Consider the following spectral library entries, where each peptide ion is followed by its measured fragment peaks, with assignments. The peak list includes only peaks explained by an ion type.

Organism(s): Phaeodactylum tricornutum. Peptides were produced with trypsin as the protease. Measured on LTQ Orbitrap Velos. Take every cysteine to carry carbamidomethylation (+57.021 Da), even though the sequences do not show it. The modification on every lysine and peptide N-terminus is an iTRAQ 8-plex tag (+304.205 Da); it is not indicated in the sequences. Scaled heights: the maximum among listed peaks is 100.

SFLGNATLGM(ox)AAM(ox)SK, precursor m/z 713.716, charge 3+
187.144 38 TL-CO internal
205.064 28 GM(ox) internal
215.139 55 TL internal
219.080 17 M(ox)A internal
272.162 11 TLG internal
276.101 27 GM(ox)A internal
305.211 20 whole tag
343.196 21 y(3)++
392.242 17 b(1)+
451.316 56 y(1)+
538.348 100 y(2)+
539.307 36 b(2)+
621.385 41 y(3)-CH4SO+
652.395 55 b(3)+
685.383 82 y(3)+
692.427 37 y(4)-CH4SO+
709.417 35 b(4)+
756.420 66 y(4)+
763.457 28 y(5)-CH4SO+
823.459 59 b(5)+
827.459 56 y(5)+
894.496 72 b(6)+
967.520 45 y(7)-CH4SO+
977.533 60 b(7)-H2O+
995.545 88 b(7)+
1031.516 25 y(7)+
1108.633 31 b(8)+
1165.651 44 b(9)+
Estimated confidence: near certain

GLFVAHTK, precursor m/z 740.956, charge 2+
110.071 73 Imm-H
362.231 87 b(1)+
447.321 42 a(2)+
451.315 90 y(1)+
475.315 80 b(2)+
552.363 49 y(2)+
594.388 32 a(3)+
622.384 100 b(3)+
689.424 27 y(3)+
693.455 16 a(4)+
721.452 76 b(4)+
760.455 17 y(4)+
792.488 56 b(5)+
Estimated confidence: near certain